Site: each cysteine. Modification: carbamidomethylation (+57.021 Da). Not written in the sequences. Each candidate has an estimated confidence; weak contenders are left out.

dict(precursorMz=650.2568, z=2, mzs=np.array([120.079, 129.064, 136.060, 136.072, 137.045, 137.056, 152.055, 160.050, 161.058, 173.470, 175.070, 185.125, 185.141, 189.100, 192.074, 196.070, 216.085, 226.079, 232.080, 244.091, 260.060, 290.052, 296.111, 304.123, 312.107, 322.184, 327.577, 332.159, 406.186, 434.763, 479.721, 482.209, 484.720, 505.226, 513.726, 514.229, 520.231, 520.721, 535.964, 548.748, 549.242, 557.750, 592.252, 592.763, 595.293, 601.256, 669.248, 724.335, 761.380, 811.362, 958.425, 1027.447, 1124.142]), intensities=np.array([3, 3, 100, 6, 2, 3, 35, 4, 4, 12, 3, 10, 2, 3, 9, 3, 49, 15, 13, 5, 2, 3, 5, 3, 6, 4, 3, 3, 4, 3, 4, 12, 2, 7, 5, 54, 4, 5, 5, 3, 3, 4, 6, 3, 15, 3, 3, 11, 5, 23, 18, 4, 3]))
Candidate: SSS[+79.9663]FSELCHR[+10.0083]
Match confidence: 0.99
Modified residues: phosphorylation on S3 and a heavy SILAC label on R10; Elemental formula: C43[13C]6H77N12[15N]4O21PS; Calculated mass: 1298.4990 Da; Precursor mass error: +0.0 ppm; Explained intensity: 34%; Bonds covered: 8 of 9; Order not shown by the fragments: none
Peaks accounted for: imm. F 120.08; b2 175.07; y1 185.13; b3-H3PO4 244.09; y2 322.18; y6²⁺ 406.19; y7²⁺ 479.72; y3 482.21; y8-H3PO4²⁺ 514.23; y9-H3PO4²⁺ 557.75; y4 595.29; precursor-H3PO4²⁺ 601.26; y5 724.34; y6 811.36; y7 958.43; y8-H3PO4 1027.45

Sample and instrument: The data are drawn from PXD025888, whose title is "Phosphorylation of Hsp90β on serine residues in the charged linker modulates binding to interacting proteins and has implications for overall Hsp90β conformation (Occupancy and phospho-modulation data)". The sample material stems from Homo sapiens. Instrument: Orbitrap Fusion.